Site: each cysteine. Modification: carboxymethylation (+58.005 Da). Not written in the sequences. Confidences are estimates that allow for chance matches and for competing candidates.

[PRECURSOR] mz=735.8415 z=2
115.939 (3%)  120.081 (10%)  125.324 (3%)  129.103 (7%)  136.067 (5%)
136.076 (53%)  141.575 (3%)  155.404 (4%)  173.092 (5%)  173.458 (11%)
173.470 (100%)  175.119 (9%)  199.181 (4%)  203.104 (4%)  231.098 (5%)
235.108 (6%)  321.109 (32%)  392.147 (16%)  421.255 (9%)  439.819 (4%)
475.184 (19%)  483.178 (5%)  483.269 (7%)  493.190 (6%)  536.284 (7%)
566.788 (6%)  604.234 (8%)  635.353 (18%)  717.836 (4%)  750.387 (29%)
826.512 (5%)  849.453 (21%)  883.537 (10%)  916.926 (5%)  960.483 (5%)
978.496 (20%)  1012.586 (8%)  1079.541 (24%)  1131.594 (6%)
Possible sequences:
1. (+27.99)-EYATEVDVDFVR: 90%
PTMs: formylation on the N-terminus
Monoisotopic mass: 1469.6674 Da
Matched intensity: 62%
Observed mass: 1469.668 Da
Order taken from the database: E1-Y2, F10-V11
Marked peaks: 136.076 -> imm Y, 321.109 -> b2, 750.387 -> y6, 1079.541 -> y9, 849.453 -> y7, 978.496 -> y8, 475.184 -> b4-H2O, 635.353 -> y5, 392.147 -> b3, 120.081 -> imm F, 421.255 -> y3, 175.119 -> y1, 604.234 -> b5-H2O, 536.284 -> y4, 566.788 -> y10-H2O++, 235.108 -> internal YA, 493.190 -> b4, 231.098 -> internal TE, 960.483 -> y8-H2O, 173.092 -> internal AT, 203.104 -> internal TE-CO

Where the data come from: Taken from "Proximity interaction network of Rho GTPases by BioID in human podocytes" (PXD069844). Sample: Homo sapiens. Sample details: material: immortalized podocytes, streptavidin pulldown; treatment: BioID bait Cdc42; genotype: wild type. The digestion used trypsin. Data were collected on Orbitrap Fusion.